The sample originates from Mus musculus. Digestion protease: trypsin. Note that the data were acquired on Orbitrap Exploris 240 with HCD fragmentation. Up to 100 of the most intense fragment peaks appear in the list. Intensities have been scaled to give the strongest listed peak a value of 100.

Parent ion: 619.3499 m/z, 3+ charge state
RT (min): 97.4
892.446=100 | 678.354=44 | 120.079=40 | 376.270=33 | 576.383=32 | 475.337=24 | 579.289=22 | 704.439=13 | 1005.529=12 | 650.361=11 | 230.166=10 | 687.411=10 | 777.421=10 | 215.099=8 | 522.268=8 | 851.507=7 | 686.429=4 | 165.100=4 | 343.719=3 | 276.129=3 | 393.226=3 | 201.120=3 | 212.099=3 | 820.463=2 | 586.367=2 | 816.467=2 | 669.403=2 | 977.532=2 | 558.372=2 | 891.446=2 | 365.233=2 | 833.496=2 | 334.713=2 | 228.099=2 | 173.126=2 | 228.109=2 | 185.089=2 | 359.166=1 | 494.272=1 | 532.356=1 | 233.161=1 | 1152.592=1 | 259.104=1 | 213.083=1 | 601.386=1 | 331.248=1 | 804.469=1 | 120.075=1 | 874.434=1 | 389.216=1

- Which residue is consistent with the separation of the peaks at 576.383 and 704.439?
  gap=128.056; residue=glutamine (Q); residue mass=128.059

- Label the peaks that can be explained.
  120.079	immonium F
173.126	int. TV-CO
201.120	int. TV
215.099	int. VD
230.166	tag ion
276.129	int. FQ
343.719	y4-H2O^2
365.233	a1
376.270	y1
393.226	b1
475.337	y2
494.272	a2
522.268	b2
558.372	y3-H2O
576.383	y3
579.289	b3
650.361	a4
678.354	b4
686.429	y4-H2O
687.411	y4-NH3
704.439	y4
777.421	b5
833.496	y5-H2O
851.507	y5
874.434	b6-H2O
892.446	b6
977.532	a7
1005.529	b7
1152.592	b8

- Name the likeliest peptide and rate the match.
  [+229.1629]-YEGVVDIFQTVK[+229.1629] [0.99]

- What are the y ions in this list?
  y1, y2, y3, y4 and y5.

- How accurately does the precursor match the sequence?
  From the calculated m/z, 619.3572, an error of -11.7 ppm follows.

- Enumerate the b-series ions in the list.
  b1, b2, b3, b4, b5, b6, b7 and b8.

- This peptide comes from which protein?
  Receptor-type tyrosine-protein phosphatase S (Ptprs, B0V2N1), residues 1861 to 1872 (other genes whose proteins hold it: 1).